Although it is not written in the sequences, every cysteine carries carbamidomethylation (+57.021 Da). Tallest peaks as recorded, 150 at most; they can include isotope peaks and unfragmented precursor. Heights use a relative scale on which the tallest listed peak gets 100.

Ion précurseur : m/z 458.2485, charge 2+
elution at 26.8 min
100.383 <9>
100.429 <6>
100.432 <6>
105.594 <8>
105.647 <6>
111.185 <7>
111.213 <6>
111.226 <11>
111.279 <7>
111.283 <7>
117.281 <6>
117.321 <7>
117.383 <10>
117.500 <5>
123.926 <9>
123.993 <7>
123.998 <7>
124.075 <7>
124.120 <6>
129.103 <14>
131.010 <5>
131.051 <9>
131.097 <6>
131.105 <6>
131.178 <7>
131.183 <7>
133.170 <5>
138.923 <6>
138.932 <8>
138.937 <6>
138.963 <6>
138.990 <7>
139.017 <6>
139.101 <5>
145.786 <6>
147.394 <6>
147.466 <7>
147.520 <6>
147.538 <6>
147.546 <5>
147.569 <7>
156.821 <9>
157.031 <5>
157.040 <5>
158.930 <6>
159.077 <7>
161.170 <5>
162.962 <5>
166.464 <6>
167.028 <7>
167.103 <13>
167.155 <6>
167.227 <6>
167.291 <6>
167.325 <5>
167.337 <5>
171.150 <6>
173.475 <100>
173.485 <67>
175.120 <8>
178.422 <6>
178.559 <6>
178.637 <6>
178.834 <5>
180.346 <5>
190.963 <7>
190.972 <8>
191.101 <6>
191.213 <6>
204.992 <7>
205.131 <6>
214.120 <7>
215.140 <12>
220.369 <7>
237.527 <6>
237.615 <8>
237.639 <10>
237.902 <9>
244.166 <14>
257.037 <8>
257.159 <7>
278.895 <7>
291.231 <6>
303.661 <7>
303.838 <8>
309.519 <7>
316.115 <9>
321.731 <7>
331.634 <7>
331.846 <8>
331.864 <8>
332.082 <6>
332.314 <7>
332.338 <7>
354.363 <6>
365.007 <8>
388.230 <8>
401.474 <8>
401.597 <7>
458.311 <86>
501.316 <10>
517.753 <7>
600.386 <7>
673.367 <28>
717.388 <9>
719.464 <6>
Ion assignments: y_1 175.120; y_4 388.230; y_5 501.316; y_6 600.386; b_3 316.115; a_2 159.077
Peptide: DAEVLVGGR
ID confidence: very likely, 90%
Mods: none | Molecular formula: C38H66N12O14 | Calculated monoisotopic mass: 914.4821 Da | Mass error: +0.3 ppm | Intensity explained: 5% | Bonds covered: 4 of 8 | From protein: Precorrin-6Y C5,15-methyltransferase (Decarboxylating) (cobL, Q727V5)

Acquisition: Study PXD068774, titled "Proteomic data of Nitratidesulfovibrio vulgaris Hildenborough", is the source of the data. organism=Nitratidesulfovibrio vulgaris str. Hildenborough. The proteins were cleaved with trypsin. Mass spectrometer: Orbitrap Fusion. Fragmentation method: HCD.